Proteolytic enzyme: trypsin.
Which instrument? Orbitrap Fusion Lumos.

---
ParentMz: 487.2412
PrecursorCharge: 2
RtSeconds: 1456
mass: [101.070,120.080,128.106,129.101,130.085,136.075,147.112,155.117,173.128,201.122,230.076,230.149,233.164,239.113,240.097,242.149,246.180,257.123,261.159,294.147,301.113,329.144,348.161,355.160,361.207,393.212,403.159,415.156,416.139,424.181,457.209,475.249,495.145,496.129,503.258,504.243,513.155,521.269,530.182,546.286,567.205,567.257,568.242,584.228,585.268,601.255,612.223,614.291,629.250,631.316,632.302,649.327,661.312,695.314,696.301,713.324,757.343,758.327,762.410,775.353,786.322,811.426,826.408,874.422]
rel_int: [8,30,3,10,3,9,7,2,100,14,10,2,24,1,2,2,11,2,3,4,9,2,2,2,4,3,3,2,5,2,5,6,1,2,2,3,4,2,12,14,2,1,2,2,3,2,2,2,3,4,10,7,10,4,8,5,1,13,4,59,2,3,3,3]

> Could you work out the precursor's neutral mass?
The neutral mass is 972.468 Da, from (m/z − 1.00728) × 2.

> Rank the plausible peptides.
FLQQYM[Oxidation]K, probability 0.99

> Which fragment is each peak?
imm Q 101.07; imm F 120.08; y1-H2O 129.10; y1-NH3 130.09; imm Y 136.08; y1 147.11; y2-CH4SO 230.15; a2 233.16; b2 261.16; y2 294.15; y3-CH4SO 393.21; y3 457.21; y4-CH4SO 521.27; y4-H2O 567.26; y4-NH3 568.24; y4 585.27; y5-CH4SO 649.33; y5-NH3 696.30; y5 713.32; y6-CH4SO 762.41; y6 826.41